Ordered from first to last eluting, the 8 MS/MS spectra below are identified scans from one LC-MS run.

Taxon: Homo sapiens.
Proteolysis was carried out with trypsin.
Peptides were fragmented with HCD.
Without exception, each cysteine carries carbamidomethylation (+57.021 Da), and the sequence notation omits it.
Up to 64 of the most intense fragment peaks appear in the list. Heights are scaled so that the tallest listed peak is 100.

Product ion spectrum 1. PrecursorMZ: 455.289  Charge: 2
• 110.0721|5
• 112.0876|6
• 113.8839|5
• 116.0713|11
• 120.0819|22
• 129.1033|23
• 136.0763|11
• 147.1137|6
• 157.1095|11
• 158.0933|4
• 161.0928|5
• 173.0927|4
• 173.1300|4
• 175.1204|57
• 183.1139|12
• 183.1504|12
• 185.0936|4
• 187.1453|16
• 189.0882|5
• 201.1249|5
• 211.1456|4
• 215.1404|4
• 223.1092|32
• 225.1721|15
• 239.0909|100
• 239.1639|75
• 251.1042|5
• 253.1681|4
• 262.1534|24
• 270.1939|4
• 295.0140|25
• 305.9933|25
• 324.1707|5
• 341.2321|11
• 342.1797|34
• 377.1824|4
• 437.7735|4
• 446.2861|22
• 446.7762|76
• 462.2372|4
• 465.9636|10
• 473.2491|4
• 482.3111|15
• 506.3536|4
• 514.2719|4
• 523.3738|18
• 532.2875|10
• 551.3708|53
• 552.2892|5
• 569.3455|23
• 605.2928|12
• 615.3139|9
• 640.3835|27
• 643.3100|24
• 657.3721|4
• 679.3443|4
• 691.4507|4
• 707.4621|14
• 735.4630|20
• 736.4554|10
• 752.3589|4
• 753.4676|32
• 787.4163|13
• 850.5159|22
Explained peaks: 175.1204 (y1), 262.1534 (y2), 569.3455 (y5), 640.3835 (y6), 753.4676 (y7), 270.1939 (b2), 341.2321 (b3), 551.3708 (b5), 735.4630 (b7), 157.1095 (y1-18), 158.0933 (y1-17), 342.1797 (y3-17), 253.1681 (b2-17), 523.3738 (a5), 707.4621 (a7), 446.2861 (prec-18^2), 446.7762 (prec-17^2), 112.0876 (imm. R-17)
Putative peptide: RLAPLPSR
P(correct): 99%
Other candidates: none
Mods: none
Chemical formula: C40H72N14O10

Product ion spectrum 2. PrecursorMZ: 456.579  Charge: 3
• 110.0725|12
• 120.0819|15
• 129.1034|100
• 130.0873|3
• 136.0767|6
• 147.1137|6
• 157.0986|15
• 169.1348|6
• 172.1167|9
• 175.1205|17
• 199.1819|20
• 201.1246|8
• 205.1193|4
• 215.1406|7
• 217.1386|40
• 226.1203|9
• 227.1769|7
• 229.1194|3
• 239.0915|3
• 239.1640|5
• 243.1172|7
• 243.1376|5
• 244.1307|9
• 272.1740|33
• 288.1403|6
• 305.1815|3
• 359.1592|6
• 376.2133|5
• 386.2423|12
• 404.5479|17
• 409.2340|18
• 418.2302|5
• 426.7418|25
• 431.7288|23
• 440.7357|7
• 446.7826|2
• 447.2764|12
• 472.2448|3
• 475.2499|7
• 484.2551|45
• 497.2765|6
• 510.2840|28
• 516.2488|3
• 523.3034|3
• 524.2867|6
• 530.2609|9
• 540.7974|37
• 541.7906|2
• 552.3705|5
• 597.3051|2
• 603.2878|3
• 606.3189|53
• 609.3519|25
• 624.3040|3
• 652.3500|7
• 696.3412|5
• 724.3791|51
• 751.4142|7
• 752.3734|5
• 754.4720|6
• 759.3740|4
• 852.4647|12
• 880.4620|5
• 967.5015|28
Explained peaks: 175.1205 (y1), 272.1740 (y2), 409.2340 (y3), 205.1193 (y3^2), 510.2840 (y4), 609.3519 (y5), 305.1815 (y5^2), 724.3791 (y6), 426.7418 (y7^2), 967.5015 (y8), 484.2551 (y8^2), 540.7974 (y9^2), 606.3189 (y10^2), 404.5479 (y10^3), 157.0986 (b2), 288.1403 (b3), 516.2488 (b5), 759.3740 (b7), 597.3051 (b11^2), 418.2302 (y7-17^2), 475.2499 (y8-18^2), 129.1034 (a2), 201.1246 (VT internal), 229.1194 (IN(+0.98) internal), 244.1307 (N(+0.98)K internal), 359.1592 (N(+0.98)KD internal), 472.2448 (IN(+0.98)KD internal), 110.0725 (imm. H)
Putative peptide: GVMIN(+0.98)KDVTHPR
P(correct): 99%
Other candidates: none
Mods: deamidation on N5
Chemical formula: C58H98N18O18S

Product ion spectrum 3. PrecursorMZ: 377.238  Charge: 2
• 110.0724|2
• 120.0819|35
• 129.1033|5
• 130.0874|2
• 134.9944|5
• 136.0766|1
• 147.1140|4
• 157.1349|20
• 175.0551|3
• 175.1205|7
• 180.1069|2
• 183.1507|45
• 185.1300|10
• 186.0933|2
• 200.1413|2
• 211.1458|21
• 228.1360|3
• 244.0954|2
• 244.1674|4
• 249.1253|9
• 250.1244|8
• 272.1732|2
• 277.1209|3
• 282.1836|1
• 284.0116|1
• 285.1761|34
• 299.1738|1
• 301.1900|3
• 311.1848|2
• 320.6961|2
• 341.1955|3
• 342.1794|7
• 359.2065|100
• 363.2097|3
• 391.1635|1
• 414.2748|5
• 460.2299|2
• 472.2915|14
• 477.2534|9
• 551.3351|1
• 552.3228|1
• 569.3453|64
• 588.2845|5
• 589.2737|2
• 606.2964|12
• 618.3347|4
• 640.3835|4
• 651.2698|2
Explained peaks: 175.1205 (y1), 359.2065 (y3), 472.2915 (y4), 569.3453 (y5), 285.1761 (y5^2), 640.3835 (y6), 320.6961 (y6^2), 185.1300 (b2), 282.1836 (b3), 341.1955 (y3-18), 342.1794 (y3-17), 228.1360 (y4-17^2), 551.3351 (y5-18), 552.3228 (y5-17), 157.1349 (a2), 183.1507 (PL-28 internal), 211.1458 (PL internal)
Putative peptide: LAPLPSR
P(correct): 99%
Other candidates: none
Mods: none
Chemical formula: C34H60N10O9

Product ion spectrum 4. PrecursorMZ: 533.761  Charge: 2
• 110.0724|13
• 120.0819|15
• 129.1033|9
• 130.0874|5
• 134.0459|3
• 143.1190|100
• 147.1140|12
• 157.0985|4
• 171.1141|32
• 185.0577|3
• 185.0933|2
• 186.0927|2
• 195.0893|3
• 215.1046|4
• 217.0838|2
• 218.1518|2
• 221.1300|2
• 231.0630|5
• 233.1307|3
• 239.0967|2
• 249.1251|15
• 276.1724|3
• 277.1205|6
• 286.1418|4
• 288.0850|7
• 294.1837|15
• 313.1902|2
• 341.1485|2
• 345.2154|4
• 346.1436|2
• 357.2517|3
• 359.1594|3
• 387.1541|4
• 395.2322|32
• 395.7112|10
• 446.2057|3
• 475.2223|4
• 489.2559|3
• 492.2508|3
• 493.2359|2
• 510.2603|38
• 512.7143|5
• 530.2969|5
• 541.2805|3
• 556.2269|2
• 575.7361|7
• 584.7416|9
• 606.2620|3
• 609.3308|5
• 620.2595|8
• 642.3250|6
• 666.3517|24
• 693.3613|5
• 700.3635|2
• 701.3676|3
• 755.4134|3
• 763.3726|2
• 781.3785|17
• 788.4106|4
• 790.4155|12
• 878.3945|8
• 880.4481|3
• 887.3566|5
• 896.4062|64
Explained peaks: 147.1140 (y1), 294.1837 (y2), 395.2322 (y3), 510.2603 (y4), 609.3308 (y5), 666.3517 (y6), 781.3785 (y7), 896.4062 (y8), 171.1141 (b2), 286.1418 (b3), 129.1033 (y1-18), 130.0874 (y1-17), 276.1724 (y2-18), 492.2508 (y4-18), 493.2359 (y4-17), 763.3726 (y7-18), 878.3945 (y8-18), 143.1190 (a2), 157.0985 (GV internal), 215.1046 (VD internal), 217.0838 (N(+0.98)T internal), 221.1300 (TF-28 internal), 231.0630 (DD internal), 249.1251 (TF internal), 288.0850 (DDG internal), 387.1541 (VDDG internal), 120.0819 (imm. F)
Putative peptide: AVDDGVN(+0.98)TFK
P(correct): 99%
Other candidates: none
Mods: deamidation on N7
Chemical formula: C46H71N11O18

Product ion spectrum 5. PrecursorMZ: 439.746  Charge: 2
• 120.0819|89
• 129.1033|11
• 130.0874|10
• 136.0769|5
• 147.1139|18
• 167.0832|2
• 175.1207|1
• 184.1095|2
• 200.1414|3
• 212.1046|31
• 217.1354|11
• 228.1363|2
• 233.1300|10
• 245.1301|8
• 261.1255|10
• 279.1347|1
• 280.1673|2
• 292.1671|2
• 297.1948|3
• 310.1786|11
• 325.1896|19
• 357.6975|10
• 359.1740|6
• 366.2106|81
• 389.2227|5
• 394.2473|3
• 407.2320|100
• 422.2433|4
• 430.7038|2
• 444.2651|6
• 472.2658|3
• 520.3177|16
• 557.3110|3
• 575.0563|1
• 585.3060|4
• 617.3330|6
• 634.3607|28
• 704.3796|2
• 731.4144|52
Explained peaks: 147.1139 (y1), 310.1786 (y2), 407.2320 (y3), 520.3177 (y4), 634.3607 (y5), 731.4144 (y6), 366.2106 (y6^2), 245.1301 (b2), 359.1740 (b3), 129.1033 (y1-18), 130.0874 (y1-17), 292.1671 (y2-18), 389.2227 (y3-18), 617.3330 (y5-17), 357.6975 (y6-17^2), 217.1354 (a2), 184.1095 (PN-28 internal), 200.1414 (NI-28 internal), 212.1046 (PN internal), 228.1363 (NI internal), 233.1300 (PY-28 internal), 261.1255 (PY internal), 325.1896 (PNI internal), 422.2433 (PNIP internal), 585.3060 (PNIPY internal), 120.0819 (imm. F), 136.0769 (imm. Y)
Putative peptide: FPNIPYK
P(correct): 99%
Other candidates: none
Mods: none
Chemical formula: C44H63N9O10

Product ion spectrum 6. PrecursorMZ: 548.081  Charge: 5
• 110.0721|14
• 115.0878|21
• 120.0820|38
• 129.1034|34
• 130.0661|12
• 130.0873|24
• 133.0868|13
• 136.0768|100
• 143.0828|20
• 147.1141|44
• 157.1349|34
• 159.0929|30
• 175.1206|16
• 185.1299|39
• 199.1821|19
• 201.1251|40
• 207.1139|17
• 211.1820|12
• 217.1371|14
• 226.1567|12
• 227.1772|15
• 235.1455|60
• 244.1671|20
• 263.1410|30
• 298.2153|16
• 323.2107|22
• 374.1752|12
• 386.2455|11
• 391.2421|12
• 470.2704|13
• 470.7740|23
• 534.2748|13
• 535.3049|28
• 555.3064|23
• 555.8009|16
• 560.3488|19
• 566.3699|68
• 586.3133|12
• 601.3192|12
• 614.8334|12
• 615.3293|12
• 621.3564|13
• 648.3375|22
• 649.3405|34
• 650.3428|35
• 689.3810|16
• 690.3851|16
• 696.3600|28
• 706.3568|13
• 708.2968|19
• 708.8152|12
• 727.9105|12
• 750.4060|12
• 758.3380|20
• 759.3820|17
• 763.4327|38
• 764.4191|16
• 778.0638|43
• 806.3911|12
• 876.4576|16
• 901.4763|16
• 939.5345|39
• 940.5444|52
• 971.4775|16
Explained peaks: 147.1141 (y1), 391.2421 (y3), 806.3911 (y6), 901.4763 (y14^2), 601.3192 (y14^3), 696.3600 (y17^3), 778.0638 (y20^3), 263.1410 (b2), 129.1034 (y1-18), 130.0873 (y1-17), 235.1455 (a2), 110.0721 (imm. H), 136.0768 (imm. Y)
Putative peptide: VYAAGGMGLDLRPHNHLQHYDMLK
P(correct): 90%
Other candidates: none
Mods: none
Chemical formula: C121H186N36O33S2

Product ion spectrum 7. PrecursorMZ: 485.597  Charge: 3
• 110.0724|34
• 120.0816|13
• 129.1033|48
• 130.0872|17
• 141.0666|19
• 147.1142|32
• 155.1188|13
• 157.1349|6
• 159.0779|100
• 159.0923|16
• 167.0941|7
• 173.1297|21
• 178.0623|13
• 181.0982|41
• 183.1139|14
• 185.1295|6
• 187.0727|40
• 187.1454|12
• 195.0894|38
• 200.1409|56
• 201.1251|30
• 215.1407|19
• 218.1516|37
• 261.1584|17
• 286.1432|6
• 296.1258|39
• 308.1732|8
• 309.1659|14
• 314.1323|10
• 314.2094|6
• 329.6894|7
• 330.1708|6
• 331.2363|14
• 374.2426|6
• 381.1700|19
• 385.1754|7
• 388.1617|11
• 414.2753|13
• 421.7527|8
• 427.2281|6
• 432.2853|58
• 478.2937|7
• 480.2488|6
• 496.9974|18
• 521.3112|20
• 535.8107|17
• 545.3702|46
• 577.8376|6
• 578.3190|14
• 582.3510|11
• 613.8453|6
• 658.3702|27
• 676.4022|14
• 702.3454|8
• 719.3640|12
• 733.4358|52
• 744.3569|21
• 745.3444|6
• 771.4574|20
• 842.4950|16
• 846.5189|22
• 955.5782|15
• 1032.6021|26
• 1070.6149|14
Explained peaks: 147.1142 (y1), 218.1516 (y2), 331.2363 (y3), 432.2853 (y4), 545.3702 (y5), 733.4358 (y7), 846.5189 (y8), 1032.6021 (y9), 613.8453 (y11^2), 286.1432 (b3), 129.1033 (y1-18), 130.0872 (y1-17), 200.1409 (y2-18), 314.2094 (y3-17), 414.2753 (y4-18), 201.1251 (a2), 308.1732 (LGH internal), 381.1700 (GHW internal), 110.0724 (imm. H), 159.0923 (imm. W)
Putative peptide: N(+0.98)LGHWLGMITLAK
P(correct): 85%
Other candidates: NLGHWLGMITLAK picked at isotope +1 (confidence 5%)
Deamidation and a 13C precursor both add about 1 Da.
Mods: deamidation on N1
Chemical formula: C67H107N17O17S

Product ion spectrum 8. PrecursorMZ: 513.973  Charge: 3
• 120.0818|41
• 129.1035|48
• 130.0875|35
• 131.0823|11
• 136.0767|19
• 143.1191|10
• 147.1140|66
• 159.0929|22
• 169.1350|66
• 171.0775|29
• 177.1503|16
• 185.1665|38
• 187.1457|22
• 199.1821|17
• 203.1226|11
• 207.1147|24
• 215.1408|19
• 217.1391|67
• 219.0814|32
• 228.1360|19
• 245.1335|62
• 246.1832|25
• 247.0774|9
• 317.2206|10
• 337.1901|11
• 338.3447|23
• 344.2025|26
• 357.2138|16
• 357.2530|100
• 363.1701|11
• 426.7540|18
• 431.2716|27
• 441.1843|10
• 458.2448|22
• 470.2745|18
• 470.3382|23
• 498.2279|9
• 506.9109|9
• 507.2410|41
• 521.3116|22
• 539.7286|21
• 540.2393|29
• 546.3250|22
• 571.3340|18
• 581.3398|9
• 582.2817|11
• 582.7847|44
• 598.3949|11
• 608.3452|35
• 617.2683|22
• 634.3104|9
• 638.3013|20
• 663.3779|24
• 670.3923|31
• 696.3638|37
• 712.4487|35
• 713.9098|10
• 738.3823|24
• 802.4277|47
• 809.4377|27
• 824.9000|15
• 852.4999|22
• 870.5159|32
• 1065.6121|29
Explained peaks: 147.1140 (y1), 357.2530 (y3), 470.3382 (y4), 598.3949 (y5), 712.4487 (y6), 870.5159 (y8), 713.9098 (y14^2), 245.1335 (b2), 344.2025 (b3), 571.3340 (b6), 670.3923 (b7), 129.1035 (y1-18), 130.0875 (y1-17), 852.4999 (y8-18), 426.7540 (y8-18^2), 1065.6121 (y11-18), 217.1391 (a2), 228.1360 (IGG internal)
Putative peptide: IMVIGGVGTNQLPLK
P(correct): 99%
Other candidates: none
Mods: none
Chemical formula: C69H122N18O19S